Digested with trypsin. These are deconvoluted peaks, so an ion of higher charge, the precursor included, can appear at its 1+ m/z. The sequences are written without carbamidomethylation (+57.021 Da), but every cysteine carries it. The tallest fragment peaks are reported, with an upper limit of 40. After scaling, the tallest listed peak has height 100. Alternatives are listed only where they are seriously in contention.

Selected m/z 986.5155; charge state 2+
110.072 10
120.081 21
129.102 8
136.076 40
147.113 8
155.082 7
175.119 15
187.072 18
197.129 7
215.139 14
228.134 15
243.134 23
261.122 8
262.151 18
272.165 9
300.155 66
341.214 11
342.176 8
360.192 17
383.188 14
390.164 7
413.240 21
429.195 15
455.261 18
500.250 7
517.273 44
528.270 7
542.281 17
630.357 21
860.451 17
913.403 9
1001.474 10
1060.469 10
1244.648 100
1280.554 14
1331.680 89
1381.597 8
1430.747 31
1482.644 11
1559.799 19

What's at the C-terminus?
Arginine, symbol R.

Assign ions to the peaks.
175.119  y1
187.072  b2
215.139  int. LE-CO
243.134  int. LE
300.155  b3
413.240  b4
500.250  y5-NH3
517.273  y5
542.281  b5
630.357  y6
860.451  y8
1244.648  y12
1331.680  y13
1430.747  y14
1559.799  y15

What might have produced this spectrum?
DAILEVSPTSVTELPSGTR (prob. 0.99)